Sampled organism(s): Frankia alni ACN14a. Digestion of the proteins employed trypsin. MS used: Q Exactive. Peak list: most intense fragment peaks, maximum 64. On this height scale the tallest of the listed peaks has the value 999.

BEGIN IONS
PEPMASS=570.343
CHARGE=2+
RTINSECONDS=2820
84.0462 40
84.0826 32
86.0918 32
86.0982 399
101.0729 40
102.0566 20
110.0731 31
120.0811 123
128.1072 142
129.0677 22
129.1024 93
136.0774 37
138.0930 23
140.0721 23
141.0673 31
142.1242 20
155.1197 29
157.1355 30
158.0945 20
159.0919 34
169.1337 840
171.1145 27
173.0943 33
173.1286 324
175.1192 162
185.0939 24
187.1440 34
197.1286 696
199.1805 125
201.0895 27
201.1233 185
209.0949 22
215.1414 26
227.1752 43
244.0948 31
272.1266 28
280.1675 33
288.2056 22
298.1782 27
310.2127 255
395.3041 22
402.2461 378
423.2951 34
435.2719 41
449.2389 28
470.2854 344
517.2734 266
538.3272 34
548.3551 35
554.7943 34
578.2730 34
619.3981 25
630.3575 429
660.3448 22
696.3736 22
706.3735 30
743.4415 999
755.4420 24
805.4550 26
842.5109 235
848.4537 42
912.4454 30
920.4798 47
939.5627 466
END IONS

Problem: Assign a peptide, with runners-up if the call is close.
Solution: VTPVLLDGGIR
Confidence in the match: confident

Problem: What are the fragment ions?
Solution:
m/z 743.4415: y(7)
m/z 169.1337: int PV-CO
m/z 197.1286: int PV
m/z 939.5627: y(9)
m/z 630.3575: y(6)
m/z 86.0982: L/I immonium
m/z 402.2461: y(4)
m/z 470.2854: y(9)^2
m/z 173.1286: a(2)
m/z 517.2734: y(5)
m/z 310.2127: int PVL
m/z 842.5109: y(8)
m/z 201.1233: b(2)
m/z 175.1192: y(1)
m/z 199.1805: int LL-CO
m/z 227.1752: int LL
m/z 538.3272: int PVLLD
m/z 423.2951: int PVLL
m/z 280.1675: b(3)-H2O
m/z 171.1145: int GI
m/z 298.1782: b(3)
m/z 288.2056: y(2)
m/z 158.0945: y(1)-NH3
Looks chimeric with: QTNEWKDGEALFLR [z=3] - y(3) 435.2719, y(4) 548.3551, y(7) 805.4550, y(8) 920.4798